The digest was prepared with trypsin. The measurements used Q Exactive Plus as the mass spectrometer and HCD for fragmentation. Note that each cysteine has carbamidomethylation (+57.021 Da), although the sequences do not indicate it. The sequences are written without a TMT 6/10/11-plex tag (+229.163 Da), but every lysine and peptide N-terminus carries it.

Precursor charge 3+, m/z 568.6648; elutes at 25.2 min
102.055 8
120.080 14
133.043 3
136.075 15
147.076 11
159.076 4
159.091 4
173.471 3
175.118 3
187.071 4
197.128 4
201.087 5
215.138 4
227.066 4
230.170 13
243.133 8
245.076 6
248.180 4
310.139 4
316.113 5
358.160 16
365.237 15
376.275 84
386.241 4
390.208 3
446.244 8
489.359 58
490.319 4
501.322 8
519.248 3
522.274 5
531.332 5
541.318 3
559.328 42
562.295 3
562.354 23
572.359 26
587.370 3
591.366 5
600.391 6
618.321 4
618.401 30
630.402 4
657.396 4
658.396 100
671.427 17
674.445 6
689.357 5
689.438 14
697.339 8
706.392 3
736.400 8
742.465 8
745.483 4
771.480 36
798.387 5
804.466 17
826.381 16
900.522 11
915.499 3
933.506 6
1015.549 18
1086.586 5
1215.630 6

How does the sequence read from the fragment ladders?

The precursor ion (m/z 568.6648, charge 3+) has a neutral mass of 1702.973 Da.

Reading from the C-terminal end, the y series starts at water plus a proton (19.018):
y1 376.275: +357.257 = K(+229.16)
y2 489.359: +113.084 = L/I
y3 618.401: +129.042 = E
y4 689.438: +71.037 = A
y5 804.466: +115.028 = D
y6 933.506: +129.040 = E
From the last y ion to the whole peptide (MH+): 770.47 = an open gap

In the b series, reading runs from the N-terminus and begins at a proton (1.007):
b2 446.244: +445.237 = a gap that may be D + T, or E + S, after taking off the terminal +229.16 (this step gives no order)
b3 559.328: +113.084 = L/I
b4 658.396: +99.068 = V
b5 771.480: +113.084 = L/I
b6 900.522: +129.042 = E
b7 1015.549: +115.027 = D
b8 1086.586: +71.037 = A
b9 1215.630: +129.044 = E
MH+ - H2O - last b ion: 470.34 = a gap that may be K(+229.16) + L/I (this step gives no order)

From these steps alone: {445.237}LVLEDAELK. L = Leu or Ile.

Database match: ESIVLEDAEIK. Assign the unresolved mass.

- [TMT6plex]-ES: calculated 445.238, observed 445.237
The peptide's calculated mass is 1702.976 Da.

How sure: almost certain
Assigned peaks: 102.055 immonium E; 159.076 int(DA-CO); 187.071 int(DA); 201.087 int(AE); 215.138 int(LE-CO); 227.066 int(ED-H2O); 230.170 whole tag; 243.133 int(LE); 245.076 int(ED); 316.113 int(EDA); 358.160 int(LED); 376.275 y1; 446.244 b2; 489.359 y2; 531.332 a3; 541.318 b3-H2O; 559.328 b3; 600.391 y3-H2O; 618.401 y3; 630.402 a4; 658.396 b4; 671.427 y4-H2O; 689.438 y4; 771.480 b5; 804.466 y5; 900.522 b6; 915.499 y6-H2O; 933.506 y6; 1015.549 b7; 1086.586 b8; 1215.630 b9